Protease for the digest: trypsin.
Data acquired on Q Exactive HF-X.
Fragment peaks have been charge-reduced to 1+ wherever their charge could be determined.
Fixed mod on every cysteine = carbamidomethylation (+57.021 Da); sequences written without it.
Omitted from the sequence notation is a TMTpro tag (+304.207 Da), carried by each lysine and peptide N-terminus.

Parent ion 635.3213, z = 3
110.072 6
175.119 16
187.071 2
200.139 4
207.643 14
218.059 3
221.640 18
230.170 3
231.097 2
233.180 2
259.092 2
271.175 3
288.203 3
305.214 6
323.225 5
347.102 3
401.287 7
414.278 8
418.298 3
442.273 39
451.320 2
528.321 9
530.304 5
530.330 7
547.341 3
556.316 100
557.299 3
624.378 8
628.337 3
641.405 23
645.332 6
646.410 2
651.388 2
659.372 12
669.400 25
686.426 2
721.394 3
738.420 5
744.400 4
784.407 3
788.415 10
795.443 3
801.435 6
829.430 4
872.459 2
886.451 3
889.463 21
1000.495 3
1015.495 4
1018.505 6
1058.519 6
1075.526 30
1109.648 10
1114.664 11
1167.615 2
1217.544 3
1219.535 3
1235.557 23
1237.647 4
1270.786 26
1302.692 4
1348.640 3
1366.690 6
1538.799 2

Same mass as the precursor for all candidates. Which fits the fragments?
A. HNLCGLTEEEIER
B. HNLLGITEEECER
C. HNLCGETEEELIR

C, peptide HNLCGETEEELIR. Ion types: b and y; matched: 11 for A, 7 for B and 18 for C.

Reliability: 99%
Annotated peaks:
| m/z | ion |
|---|---|
| 175.119 | y1 |
| 288.203 | y2 |
| 401.287 | y3 |
| 530.330 | y4 |
| 659.372 | y5 |
| 788.415 | y6 |
| 889.463 | y7 |
| 1018.505 | y8 |
| 1075.526 | y9 |
| 1235.557 | y10 |
| 1348.640 | y11 |
| 442.273 | b1 |
| 221.640 | b1^2 |
| 556.316 | b2 |
| 669.400 | b3 |
| 829.430 | b4 |
| 886.451 | b5 |
| 1015.495 | b6 |
| 271.175 | y2-NH3 |
| 1000.495 | y8-H2O |
| 1217.544 | y10-H2O |
| 651.388 | b3-H2O |
| 414.278 | a1 |
| 528.321 | a2 |
| 641.405 | a3 |
| 801.435 | a4 |
| 187.071 | int(GE) |
| 218.059 | int(CG) |
| 231.097 | int(ET) |
| 259.092 | int(EE) |
| 347.102 | int(CGE) |
| 110.072 | immonium H |
| 305.214 | tag ion |